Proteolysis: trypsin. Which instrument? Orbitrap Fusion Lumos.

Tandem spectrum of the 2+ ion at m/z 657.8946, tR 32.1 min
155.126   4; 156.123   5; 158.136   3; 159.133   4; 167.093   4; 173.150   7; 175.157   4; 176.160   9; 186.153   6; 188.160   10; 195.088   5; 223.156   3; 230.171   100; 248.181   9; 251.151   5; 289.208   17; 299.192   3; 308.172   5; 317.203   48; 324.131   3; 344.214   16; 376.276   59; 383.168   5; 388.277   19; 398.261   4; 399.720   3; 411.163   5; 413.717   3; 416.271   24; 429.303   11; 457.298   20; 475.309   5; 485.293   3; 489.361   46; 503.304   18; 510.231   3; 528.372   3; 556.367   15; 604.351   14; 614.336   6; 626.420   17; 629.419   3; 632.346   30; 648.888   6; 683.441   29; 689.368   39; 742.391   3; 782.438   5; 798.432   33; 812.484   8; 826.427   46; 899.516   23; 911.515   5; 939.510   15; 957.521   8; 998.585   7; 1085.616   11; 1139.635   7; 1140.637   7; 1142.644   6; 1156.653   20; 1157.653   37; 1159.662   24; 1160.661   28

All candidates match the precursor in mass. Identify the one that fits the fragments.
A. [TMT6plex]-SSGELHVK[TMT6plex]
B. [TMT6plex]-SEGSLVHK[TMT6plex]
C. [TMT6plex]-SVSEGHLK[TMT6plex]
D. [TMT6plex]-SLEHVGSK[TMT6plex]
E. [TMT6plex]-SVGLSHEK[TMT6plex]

Answer: C
Matched b and y ions per candidate: 4 for A, 4 for B, 15 for C, 4 for D and 6 for E.

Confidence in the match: secure
Labelled peaks: internal GH-CO (167.093), internal GH (195.088), internal HL-CO (223.156), cleaved tag (230.171), internal HL (251.151), a1+ (289.208), internal GHL (308.172), b1+ (317.203), internal EGH (324.131), y1+ (376.276), a2+ (388.277), b2-H2O+ (398.261), internal SEGH (411.163), b6++ (413.717), b2+ (416.271), a3+ (475.309), b3-H2O+ (485.293), y2+ (489.361), b3+ (503.304), a4+ (604.351), b4-H2O+ (614.336), y3+ (626.420), b4+ (632.346), p-H2O++ (648.888), y4+ (683.441), b5+ (689.368), a6+ (798.432), y5+ (812.484), b6+ (826.427), y6+ (899.516), a7+ (911.515), b7+ (939.510), y7+ (998.585)